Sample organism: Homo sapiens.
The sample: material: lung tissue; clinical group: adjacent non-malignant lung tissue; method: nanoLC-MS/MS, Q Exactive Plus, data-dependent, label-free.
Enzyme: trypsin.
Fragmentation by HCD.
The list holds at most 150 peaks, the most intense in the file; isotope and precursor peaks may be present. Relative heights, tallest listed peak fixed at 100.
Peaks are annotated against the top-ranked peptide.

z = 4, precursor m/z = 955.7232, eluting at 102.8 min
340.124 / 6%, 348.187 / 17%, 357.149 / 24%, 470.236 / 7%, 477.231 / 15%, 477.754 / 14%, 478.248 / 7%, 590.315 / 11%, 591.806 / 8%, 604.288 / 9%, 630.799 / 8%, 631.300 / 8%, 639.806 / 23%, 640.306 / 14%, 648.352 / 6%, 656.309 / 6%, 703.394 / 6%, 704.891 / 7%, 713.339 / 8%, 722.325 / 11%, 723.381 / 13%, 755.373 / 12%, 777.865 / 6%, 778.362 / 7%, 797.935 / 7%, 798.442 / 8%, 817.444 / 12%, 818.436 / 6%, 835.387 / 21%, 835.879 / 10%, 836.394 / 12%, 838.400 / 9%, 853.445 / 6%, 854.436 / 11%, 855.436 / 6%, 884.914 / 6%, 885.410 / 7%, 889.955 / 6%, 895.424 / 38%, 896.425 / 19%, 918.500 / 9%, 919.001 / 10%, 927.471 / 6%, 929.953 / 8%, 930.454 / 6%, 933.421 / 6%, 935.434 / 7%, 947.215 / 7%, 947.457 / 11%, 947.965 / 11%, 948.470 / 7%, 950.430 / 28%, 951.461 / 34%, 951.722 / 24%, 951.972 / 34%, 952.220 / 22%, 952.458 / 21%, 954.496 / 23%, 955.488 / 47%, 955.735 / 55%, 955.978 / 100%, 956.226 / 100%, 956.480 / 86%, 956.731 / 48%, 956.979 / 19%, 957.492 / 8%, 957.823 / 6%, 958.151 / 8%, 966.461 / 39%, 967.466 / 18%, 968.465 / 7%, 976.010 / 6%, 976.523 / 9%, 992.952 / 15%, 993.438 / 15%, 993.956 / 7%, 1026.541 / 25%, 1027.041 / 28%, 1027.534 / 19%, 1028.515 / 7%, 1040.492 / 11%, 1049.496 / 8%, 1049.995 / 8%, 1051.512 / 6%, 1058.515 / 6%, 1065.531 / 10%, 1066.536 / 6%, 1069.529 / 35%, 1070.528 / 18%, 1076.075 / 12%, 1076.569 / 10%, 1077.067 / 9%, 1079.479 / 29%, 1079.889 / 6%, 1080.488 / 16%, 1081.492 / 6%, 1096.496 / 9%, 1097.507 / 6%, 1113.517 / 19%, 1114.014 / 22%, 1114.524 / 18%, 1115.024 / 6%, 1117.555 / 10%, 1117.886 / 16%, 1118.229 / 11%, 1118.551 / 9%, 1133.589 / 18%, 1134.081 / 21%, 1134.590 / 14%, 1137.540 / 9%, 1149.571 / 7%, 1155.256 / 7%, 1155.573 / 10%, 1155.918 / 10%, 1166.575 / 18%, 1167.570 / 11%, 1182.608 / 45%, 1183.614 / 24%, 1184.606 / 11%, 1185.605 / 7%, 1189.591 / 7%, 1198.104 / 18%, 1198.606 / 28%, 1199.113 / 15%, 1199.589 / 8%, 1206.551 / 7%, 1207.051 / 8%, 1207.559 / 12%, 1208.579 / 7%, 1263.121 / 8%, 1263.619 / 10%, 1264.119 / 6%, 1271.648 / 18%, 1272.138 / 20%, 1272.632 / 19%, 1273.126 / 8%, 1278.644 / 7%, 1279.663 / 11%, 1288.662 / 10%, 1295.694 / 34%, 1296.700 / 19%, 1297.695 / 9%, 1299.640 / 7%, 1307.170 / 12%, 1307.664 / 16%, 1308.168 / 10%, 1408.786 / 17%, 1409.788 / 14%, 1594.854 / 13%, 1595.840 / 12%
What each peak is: 348.19 y3 +NSK; 477.23 y4 +E; 590.32 y5 +L; 703.39 y6 +L; 817.44 y7 +N; 477.75 y8(2+) +H; 1069.53 y9 +D; 1182.61 y10 +L; 591.81 y10(2+); 1295.69 y11 +I; 648.35 y11(2+); 1408.79 y12 +L; 704.89 y12(2+); 1594.85 y13 +W; 797.94 y13(2+); 918.50 y15(2+) +LQ; 976.01 y16(2+) +D; 1026.54 y17(2+) +T; 1076.08 y18(2+) +V; 1133.59 y19(2+) +N[Deamidated]; 1198.10 y20(2+) +E; 1271.65 y21(2+) +F; 1307.17 y22(2+) +A; 1117.56 y28(3+); 1155.26 y29(3+) +I; 357.15 b3 +NNQ; 470.24 b4 +I; 722.33 b6 +DH; 950.43 b8 +ID; 1079.48 b9 +E; 604.29 b10(2+) +K; 639.81 b11(2+) +A; 713.34 b12(2+) +F; 777.87 b13(2+) +E; 835.39 b14(2+) +N[Deamidated]; 884.91 b15(2+) +V; 935.43 b16(2+) +T; 992.95 b17(2+) +D; 1049.50 b18(2+) +L; 1113.52 b19(2+) +Q; 1206.55 b20(2+) +W; 1263.12 b21(2+) +L; 1051.51 y9-H2O; 853.45 y14-NH3(2+); 1189.59 y20-NH3(2+); 340.12 b3-NH3; 933.42 b8-NH3; 630.80 b11-H2O(2+); 631.30 b11-NH3(2+); 1040.49 b18-H2O(2+); 951.46 p-NH3(4+); 640.31 b11(2+) M+1; 778.36 b13(2+) M+1; 798.44 y13(2+) M+1; 885.41 b15(2+) M+1; 919.00 y15(2+) M+1; 1027.04 y17(2+) M+1; 1027.53 y17(2+) M+2; 1050.00 b18(2+) M+1; 1070.53 y9 M+1; 1076.57 y18(2+) M+1; 1077.07 y18(2+) M+2; 1080.49 b9 M+1; 1081.49 b9 M+2; 1114.01 b19(2+) M+1; 1114.52 b19(2+) M+2; 1115.02 b19(2+) M+3; 1117.89 y28(3+) M+1; 1118.23 y28(3+) M+2; 1134.08 y19(2+) M+1; 1134.59 y19(2+) M+2; 1183.61 y10 M+1; 1198.61 y20(2+) M+1; 1199.11 y20(2+) M+2; 1207.05 b20(2+) M+1; 1207.56 b20(2+) M+2; 1263.62 b21(2+) M+1; 1264.12 b21(2+) M+2; 1272.14 y21(2+) M+1; 1272.63 y21(2+) M+2; 1273.13 y21(2+) M+3; 1296.70 y11 M+1; 1297.70 y11 M+2; 1307.66 y22(2+) M+1; 1308.17 y22(2+) M+2; 1409.79 y12 M+1
Top candidate: NNQIDHIDEKAFEN[Deamidated]VTDLQWLILDHNLLENSK [confident]
Molecular formula: C168H259N45O57; Calculated monoisotopic mass: 3818.8751 Da; Explained intensity: 52%; Bond coverage: 25 of 31; Protein: Lumican (LUM, P51884); Protein positions: 75-106; Organism: Homo sapiens; Neutral mass: 3818.864 Da